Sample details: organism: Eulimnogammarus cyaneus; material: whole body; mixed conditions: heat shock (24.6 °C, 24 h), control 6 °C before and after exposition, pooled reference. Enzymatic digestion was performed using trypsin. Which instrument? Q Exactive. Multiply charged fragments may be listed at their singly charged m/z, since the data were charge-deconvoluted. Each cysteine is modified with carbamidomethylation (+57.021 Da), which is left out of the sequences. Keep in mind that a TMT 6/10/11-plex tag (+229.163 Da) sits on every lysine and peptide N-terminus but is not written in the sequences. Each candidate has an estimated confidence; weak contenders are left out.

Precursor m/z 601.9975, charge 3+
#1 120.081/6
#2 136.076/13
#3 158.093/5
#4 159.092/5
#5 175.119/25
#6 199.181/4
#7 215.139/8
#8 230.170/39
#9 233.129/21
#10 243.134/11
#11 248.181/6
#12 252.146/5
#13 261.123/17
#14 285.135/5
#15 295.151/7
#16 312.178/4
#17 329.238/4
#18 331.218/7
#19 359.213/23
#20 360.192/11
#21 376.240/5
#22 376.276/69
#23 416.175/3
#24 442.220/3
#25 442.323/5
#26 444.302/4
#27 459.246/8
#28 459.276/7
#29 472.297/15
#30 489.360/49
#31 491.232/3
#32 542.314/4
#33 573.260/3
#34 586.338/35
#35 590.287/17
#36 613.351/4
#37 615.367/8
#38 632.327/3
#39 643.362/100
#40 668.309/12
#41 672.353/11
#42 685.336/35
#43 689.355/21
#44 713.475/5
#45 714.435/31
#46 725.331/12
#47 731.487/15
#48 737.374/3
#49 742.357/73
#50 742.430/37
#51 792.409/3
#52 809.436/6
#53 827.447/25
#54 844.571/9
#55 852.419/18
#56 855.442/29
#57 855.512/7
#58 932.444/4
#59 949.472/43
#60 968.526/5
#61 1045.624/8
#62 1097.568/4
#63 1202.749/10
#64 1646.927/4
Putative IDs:
- EINGVLPYVMFHR - very strong
Mods: only the fixed ones
Formula: C81[13C]4H131N20[15N]O20S
Precursor error: +0.1 ppm
Backbone bonds with an ion: 12 of 12
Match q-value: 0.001
Order not fixed by the main ion series: none
Explained peaks: 120.081 immonium F, 136.076 immonium Y, 158.093 y_1-NH3, 175.119 y_1, 230.170 intact tag, 233.129 internal-PY-CO, 261.123 internal-PY, 285.135 internal-FH, 295.151 y_2-NH3, 312.178 y_2, 331.218 a_1, 359.213 b_1, 360.192 internal-PYV, 416.175 internal-MFH, 442.220 y_3-NH3, 444.302 a_2, 459.246 y_3, 472.297 b_2, 491.232 internal-PYVM, 573.260 y_4-NH3, 586.338 b_3, 590.287 y_4, 615.367 a_4, 643.362 b_4, 689.355 y_5, 714.435 a_5, 742.430 b_5, 852.419 y_6, 855.512 b_6, 932.444 y_7-NH3, 949.472 y_7